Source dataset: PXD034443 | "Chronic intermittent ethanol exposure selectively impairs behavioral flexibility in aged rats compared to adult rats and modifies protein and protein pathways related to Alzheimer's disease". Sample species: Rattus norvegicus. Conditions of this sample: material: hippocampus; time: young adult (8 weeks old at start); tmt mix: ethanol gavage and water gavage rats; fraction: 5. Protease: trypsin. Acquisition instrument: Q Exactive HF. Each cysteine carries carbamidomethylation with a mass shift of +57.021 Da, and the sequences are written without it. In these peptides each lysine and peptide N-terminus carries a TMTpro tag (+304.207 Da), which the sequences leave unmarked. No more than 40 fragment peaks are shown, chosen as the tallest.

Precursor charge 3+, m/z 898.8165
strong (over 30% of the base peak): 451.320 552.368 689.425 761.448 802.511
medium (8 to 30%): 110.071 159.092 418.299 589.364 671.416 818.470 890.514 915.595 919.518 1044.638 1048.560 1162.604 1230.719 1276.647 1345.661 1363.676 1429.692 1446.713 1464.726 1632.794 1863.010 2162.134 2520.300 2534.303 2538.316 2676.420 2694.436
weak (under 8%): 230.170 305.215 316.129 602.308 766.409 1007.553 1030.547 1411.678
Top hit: LGNTAGTENNSTWELIHTK
How sure: confident, 99%
Mods: only the fixed ones | Chemical formula: C105[13C]14H190N28[15N]4O38 | Precursor error: +0.3 ppm | Matched intensity: 81% | Bond coverage: 16 of 18 | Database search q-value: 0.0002 | Taxon: Rattus norvegicus | Residues the ladder does not order: G2-N3, T4-A5
Annotated peaks: 689.425: y3, 552.368: y2, 761.448: b5, 802.511: y4, 451.320: y1, 2694.436: precursor, 671.416: y3-H2O, 110.071: imm(H), 1276.647: b10, 1048.560: b8, 159.092: imm(W), 915.595: y5, 919.518: b7, 818.470: b6, 1363.676: b11, 1446.713: b12-H2O, 1632.794: b13-H2O, 1044.638: y6, 418.299: b1, 1162.604: b9, 1464.726: b12, 1345.661: b11-H2O, 589.364: b3, 1230.719: y7, 1030.547: b8-H2O, 316.129: internal WE, 305.215: intact tag